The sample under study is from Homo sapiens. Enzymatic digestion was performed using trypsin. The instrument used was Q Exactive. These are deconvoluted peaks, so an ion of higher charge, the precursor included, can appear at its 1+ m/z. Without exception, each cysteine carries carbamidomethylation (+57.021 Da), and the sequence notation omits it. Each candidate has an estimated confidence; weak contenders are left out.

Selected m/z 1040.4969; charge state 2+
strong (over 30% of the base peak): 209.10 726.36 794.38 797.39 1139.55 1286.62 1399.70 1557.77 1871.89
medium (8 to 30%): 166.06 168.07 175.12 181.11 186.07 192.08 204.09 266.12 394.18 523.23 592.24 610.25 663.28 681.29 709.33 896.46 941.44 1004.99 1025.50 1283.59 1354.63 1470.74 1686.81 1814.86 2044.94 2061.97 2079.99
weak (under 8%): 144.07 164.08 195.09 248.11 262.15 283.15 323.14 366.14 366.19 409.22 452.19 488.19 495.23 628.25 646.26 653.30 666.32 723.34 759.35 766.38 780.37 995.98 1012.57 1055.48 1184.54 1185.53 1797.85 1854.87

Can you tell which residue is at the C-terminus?
That is arginine (R).

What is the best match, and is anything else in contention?
AHGQESAIFNEVAPGYFSR [0.99]

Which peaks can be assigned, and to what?
y1+ = 175.12, y2+ = 262.15, y3+ = 409.22, y6+ = 726.36, y7+ = 797.39, y8+ = 896.46, y9+ = 1025.50, y10+ = 1139.55, y11+ = 1286.62, y12+ = 1399.70, y13+ = 1470.74, y14+ = 1557.77, y15+ = 1686.81, y16+ = 1814.86, y17+ = 1871.89, y18++ = 1004.99, b2+ = 209.10, b3+ = 266.12, b4+ = 394.18, b5+ = 523.23, b6+ = 610.25, b7+ = 681.29, b8+ = 794.38, b9+ = 941.44, b10+ = 1055.48, b11+ = 1184.54, b12+ = 1283.59, b13+ = 1354.63, y6-NH3+ = 709.33, y7-NH3+ = 780.37, y16-NH3+ = 1797.85, y17-NH3+ = 1854.87, y18-H2O++ = 995.98, b3-H2O+ = 248.11, b6-H2O+ = 592.24, b7-H2O+ = 663.28, a2+ = 181.11, a4+ = 366.19, a5+ = 495.23, a7+ = 653.30, a8+ = 766.38, prec+ = 2079.99, int(HG) = 195.09, int(HGQ) = 323.14, int(HGQE) = 452.19

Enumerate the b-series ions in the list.
b2, b3, b4, b5, b6, b7, b8, b9, b10, b11, b12 and b13.

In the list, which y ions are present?
y1, y2, y3, y6, y7, y8, y9, y10, y11, y12, y13, y14, y15, y16, y17 and y18.